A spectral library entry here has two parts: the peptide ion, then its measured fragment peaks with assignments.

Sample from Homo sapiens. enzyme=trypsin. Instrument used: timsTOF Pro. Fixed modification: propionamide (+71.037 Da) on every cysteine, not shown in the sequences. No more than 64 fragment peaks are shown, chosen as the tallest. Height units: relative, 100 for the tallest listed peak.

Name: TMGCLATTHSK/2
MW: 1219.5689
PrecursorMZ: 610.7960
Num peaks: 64
205.104 4 a2
211.122 4
245.100 4
272.109 6 b3-H2O
323.171 4
325.136 4
335.126 4
340.160 4 internal TTH
345.174 4
359.102 3
371.204 18 y3
379.692 4
424.185 5
427.159 3
441.200 3
466.239 6 y8²⁺
472.254 9 y4
480.679 4
494.750 10 y9²⁺
499.239 4
500.228 4
507.270 4
511.815 6
516.238 4
516.252 3
517.249 5
533.287 4
537.284 6
541.753 4
550.262 4
555.269 4
557.211 5
559.237 5 b5-H2O
560.272 12 y10²⁺
561.307 3
561.757 4
568.783 6
573.297 34 y5
575.283 4
578.829 4
584.774 4
601.792 4 precursor-H2O²⁺
602.291 9
614.246 4
626.318 5 y6-H2O
639.285 3
644.338 48 y6
677.359 8
700.328 3
719.368 5
727.349 7
739.412 4 y7-H2O
755.353 3
756.360 6
757.423 63 y7
860.386 3
931.472 15 y8
932.463 5
948.510 4
952.463 4
970.476 14 y9-H2O
980.497 4
988.484 100 y9
1039.490 5
Conf.: almost certain